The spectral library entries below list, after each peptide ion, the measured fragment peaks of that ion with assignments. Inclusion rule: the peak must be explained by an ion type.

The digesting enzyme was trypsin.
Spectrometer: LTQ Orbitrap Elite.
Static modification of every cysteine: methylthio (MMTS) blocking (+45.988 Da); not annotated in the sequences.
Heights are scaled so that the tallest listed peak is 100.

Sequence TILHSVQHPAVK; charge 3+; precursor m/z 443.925
101.070	4	immonium Q
110.071	26	immonium H
130.085	6	y1-NH3
147.112	7	y1
159.114	3	y3++
187.143	100	a2
197.126	6	b2-H2O
207.639	10	y4++
215.138	30	b2
225.097	4	internal HS
251.150	28	internal LH
268.165	6	internal PAV
276.167	5	y5++
317.218	5	y3
331.689	2	y6-NH3++
338.183	5	internal LHS
372.548	20	y10+++
410.243	8	y11+++
414.271	43	y4
433.248	12	y8++
449.749	5	b8-H2O++
452.225	8	internal HSVQ
458.753	9	b8++
465.282	4	b4
492.772	17	y9-H2O++
501.777	72	y9++
549.315	16	y10-H2O++
551.329	10	y5
558.320	54	y10++
592.332	5	b11++
614.863	8	y11++
633.373	4	b6-H2O
651.386	4	b6
662.363	3	y6-NH3
679.390	8	y6
761.430	3	b7-H2O
779.444	16	b7
847.476	3	y8-H2O
865.490	39	y8
898.493	4	b8-H2O
916.507	4	b8
Confidence: 85%
Close rivals: TILHSVQHPVAK, 10%

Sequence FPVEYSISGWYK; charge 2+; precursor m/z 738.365
102.054	2	immonium E
120.080	31	immonium F
136.075	11	immonium Y
147.112	10	y1
159.092	10	immonium W
169.133	25	internal PV-CO
197.128	22	internal PV
201.123	5	internal SI
217.133	32	a2
229.118	5	internal VE
245.128	44	b2
292.163	3	y2-H2O
310.174	21	y2
326.170	35	internal PVE
344.194	15	b3
445.244	7	a4
473.239	21	b4
489.234	9	internal PVEY
496.254	6	y3
553.277	11	y4
558.255	3	y9-NH3++
576.265	4	internal PVEYS
608.308	5	a5
636.302	5	b5
640.308	25	y5
655.823	7	y11-H2O++
664.829	100	y11++
729.360	6	precursor-H2O++
753.392	13	y6
818.410	3	b7-H2O
840.426	43	y7
923.442	3	b8
962.464	2	b9-H2O
980.473	5	b9
985.470	2	y8-H2O
1003.489	61	y8
1114.522	9	y9-H2O
1132.530	99	y9
1138.553	4	a10
1166.557	4	b10
1213.590	3	y10-H2O
1231.601	72	y10
1328.649	15	y11
Confidence: 99%

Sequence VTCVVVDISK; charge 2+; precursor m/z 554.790
147.112	2	y1
171.149	2	internal VV-CO
173.126	42	a2
183.112	15	b2-H2O
199.143	2	internal VV
201.123	36	b2
216.134	2	y2-H2O
221.077	12	internal CV-CO
223.056	6	internal TC-CO
234.144	9	y2
249.071	7	internal CV
251.050	8	internal TC
314.171	10	internal VVD
332.109	25	b3-H2O
350.119	15	b3
413.240	3	internal VVVD
421.195	7	a4
427.254	4	internal VVDI
449.188	10	b4
462.255	16	y4
660.391	64	y6
759.460	37	y7
908.457	100	y8
1009.505	42	y9
Confidence: 99%

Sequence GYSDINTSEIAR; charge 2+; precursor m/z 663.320
136.075	14	immonium Y
193.097	61	a2
203.084	8	b2-H2O
216.097	2	internal NT
221.092	33	b2
246.156	7	y2
251.102	1	internal YS
290.113	3	b3-H2O
308.124	10	b3
316.150	4	internal SDI
359.240	6	y3
366.130	2	internal YSD
405.140	12	b4-H2O
423.151	21	b4
430.193	1	internal SDIN
443.241	4	y8-H2O++
452.250	2	y8++
488.282	6	y4
508.241	11	a5
518.225	3	b5-H2O
536.235	6	b5
544.270	5	y10-H2O++
575.316	24	y5
633.253	1	b6-NH3
654.316	7	precursor-H2O++
658.354	2	y6-H2O
676.363	33	y6
772.389	12	y7-H2O
790.406	100	y7
886.468	3	y8-NH3
903.491	29	y8
1018.518	30	y9
1087.531	7	y10-H2O
1105.550	56	y10
Confidence: 99%

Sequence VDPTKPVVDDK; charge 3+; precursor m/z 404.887
129.102	29	y1-H2O
147.113	9	y1
171.112	10	internal PT-CO
187.107	40	a2
197.127	4	internal PV
199.108	12	internal PT
215.103	37	b2
230.149	16	internal TK
262.141	38	y2
314.135	5	internal DPT
327.203	13	internal PTK
333.522	41	y9+++
336.682	5	y6++
359.156	1	y3-H2O
369.214	6	b7++
377.167	11	y3
392.218	1	y7-NH3++
400.730	8	y7++
411.224	8	internal PVVD
442.233	3	internal DPTK
451.255	7	y8++
476.236	13	y4
490.775	6	y9-H2O++
499.780	100	y9++
523.327	2	internal PTKPV
526.251	7	internal PVVDD
557.295	21	y10++
575.305	4	y5
622.395	2	internal PTKPVV
638.353	2	b6
654.348	5	y6-H2O
672.358	86	y6
737.421	12	b7
782.443	2	y7-H2O
800.454	20	y7
883.491	2	y8-H2O
901.501	20	y8
Confidence: 99%